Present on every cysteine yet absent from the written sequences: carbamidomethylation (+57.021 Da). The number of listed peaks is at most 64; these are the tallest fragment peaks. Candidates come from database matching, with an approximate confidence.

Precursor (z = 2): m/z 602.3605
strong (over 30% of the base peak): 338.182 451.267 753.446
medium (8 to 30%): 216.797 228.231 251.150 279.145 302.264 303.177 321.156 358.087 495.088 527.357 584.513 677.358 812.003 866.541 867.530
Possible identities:
1) K(+72.02)HLPEPVAIK: 40%
2) something unlisted: 60%
Assignments:
338.182: b2
451.267: b3
753.446: y7
527.357: y5
321.156: b2-NH3
866.541: y8
677.358: b5
251.150: int HL

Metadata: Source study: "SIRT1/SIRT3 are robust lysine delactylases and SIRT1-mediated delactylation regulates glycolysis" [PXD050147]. The biological source of the sample is Homo sapiens. Sample details: strain: HepG2; material: cells; health: hepatoblastoma; genotype: SIRT1 knockout; extract: lysine lactylation peptide enrichment (pan anti-Kla). The digestion used trypsin. Instrument used: Q Exactive HF. Fragmentation used: HCD.